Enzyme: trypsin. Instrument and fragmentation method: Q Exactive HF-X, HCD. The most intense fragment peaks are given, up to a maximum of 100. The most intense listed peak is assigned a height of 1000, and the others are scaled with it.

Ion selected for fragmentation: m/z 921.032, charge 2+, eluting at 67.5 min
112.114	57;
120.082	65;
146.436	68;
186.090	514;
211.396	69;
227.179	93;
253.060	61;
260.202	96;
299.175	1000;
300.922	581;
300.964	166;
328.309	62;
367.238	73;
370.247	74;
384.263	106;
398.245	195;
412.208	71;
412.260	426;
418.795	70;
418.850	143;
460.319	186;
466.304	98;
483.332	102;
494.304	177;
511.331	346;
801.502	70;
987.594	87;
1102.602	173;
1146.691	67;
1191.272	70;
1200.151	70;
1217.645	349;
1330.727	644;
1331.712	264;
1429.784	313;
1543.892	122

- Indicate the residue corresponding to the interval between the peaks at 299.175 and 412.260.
  The residue matching the gap of 113.085 is leucine or isoleucine (L/I), residue mass 113.084.

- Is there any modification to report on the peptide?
  No.

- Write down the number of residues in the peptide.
  Residues: 17.

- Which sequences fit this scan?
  {"ANILVIDDGEDILSIIK": "secure, 99%"}

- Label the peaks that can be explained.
  b2: 186.090
internal IL: 227.179
y2: 260.202
b3: 299.175
a4: 384.263
b4: 412.260
y4: 460.319
a5: 483.332
b5-NH3: 494.304
b5: 511.331
y9: 987.594
y11: 1217.645
y12: 1330.727
y13: 1429.784